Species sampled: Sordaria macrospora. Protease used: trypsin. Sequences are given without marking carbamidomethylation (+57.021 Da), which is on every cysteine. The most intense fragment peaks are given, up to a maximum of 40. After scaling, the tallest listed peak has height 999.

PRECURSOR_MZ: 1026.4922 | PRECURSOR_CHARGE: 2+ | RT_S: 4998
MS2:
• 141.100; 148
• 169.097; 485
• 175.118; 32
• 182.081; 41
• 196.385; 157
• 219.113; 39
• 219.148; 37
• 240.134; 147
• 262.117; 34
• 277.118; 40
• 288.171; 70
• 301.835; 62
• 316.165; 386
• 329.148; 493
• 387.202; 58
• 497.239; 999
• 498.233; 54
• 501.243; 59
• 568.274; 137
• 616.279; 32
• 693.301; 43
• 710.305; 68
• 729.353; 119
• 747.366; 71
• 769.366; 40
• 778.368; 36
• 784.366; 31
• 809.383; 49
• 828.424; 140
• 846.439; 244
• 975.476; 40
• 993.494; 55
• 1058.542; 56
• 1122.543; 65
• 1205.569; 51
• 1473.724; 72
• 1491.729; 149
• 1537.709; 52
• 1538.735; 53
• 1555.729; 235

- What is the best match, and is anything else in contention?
  EKM[+15.9949]TQIVFETFNAPAFY
Certainty: high

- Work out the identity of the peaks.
  AP-CO internal = 141.100, AP internal = 169.097, y1 = 182.081, AF internal = 219.113, b2-H2O = 240.134, FN internal = 262.117, FE internal = 277.118, PAF internal = 316.165, y2 = 329.148, APAF internal = 387.202, y4 = 497.239, y5 = 568.274, b5-H2O = 616.279, b6-H2O = 729.353, b6 = 747.366, b13-H2O++ = 769.366, b13++ = 778.368, b7-H2O = 828.424, b7 = 846.439, b8-H2O = 975.476, b8 = 993.494, b9-CH4SO = 1058.542, b9 = 1122.543, b10-H2O = 1205.569, b13-H2O = 1537.709, b13-NH3 = 1538.735, b13 = 1555.729

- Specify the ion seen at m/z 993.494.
  That peak, m/z 993.494, is b8: the first 8 residues (EKMTQIVF), charge 1+.

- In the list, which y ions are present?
  y1, y2, y4 and y5.

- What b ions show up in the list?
  b6, b7, b8, b9 and b13.

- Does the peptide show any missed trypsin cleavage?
  Number missed: 1, directly after K2.